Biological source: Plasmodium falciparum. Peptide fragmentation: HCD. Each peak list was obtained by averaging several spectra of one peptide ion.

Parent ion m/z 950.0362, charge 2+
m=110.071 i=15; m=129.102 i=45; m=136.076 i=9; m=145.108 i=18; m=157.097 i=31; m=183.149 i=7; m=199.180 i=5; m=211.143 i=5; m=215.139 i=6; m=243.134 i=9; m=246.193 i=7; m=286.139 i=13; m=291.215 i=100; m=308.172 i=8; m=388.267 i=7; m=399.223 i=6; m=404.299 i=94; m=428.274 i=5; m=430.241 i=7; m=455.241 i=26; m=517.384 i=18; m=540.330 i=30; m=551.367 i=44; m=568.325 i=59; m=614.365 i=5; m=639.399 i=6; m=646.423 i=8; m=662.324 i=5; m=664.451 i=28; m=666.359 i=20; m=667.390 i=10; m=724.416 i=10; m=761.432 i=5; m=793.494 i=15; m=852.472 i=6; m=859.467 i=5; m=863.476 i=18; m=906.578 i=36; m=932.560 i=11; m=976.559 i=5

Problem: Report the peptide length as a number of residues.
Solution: A total of 15 residues.

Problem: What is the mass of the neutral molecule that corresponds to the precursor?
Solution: Subtract 1.00728 from the m/z and multiply the result by 2: 1898.058 Da.

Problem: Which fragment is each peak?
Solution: 291.215 y1, 404.299 y2, 568.325 b3, 129.102 int(VG-CO), 157.097 int(VG), 540.330 a3, 455.241 b2, 863.476 y6, 517.384 y3, 145.108 intact tag, 724.416 b5, 667.390 b4, 136.076 immonium Y, 243.134 int(EL), 646.423 y4, 308.172 b1, 852.472 b7, 639.399 a4, 215.139 int(EL-CO), 976.559 y7

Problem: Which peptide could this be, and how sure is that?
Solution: [+144.1021]-YFLVGAGAIGC[+57.0215]ELLK[+144.1021], near certain

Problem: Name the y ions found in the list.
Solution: y1, y2, y3, y4, y6 and y7.

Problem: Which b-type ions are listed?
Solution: b1, b2, b3, b4, b5 and b7.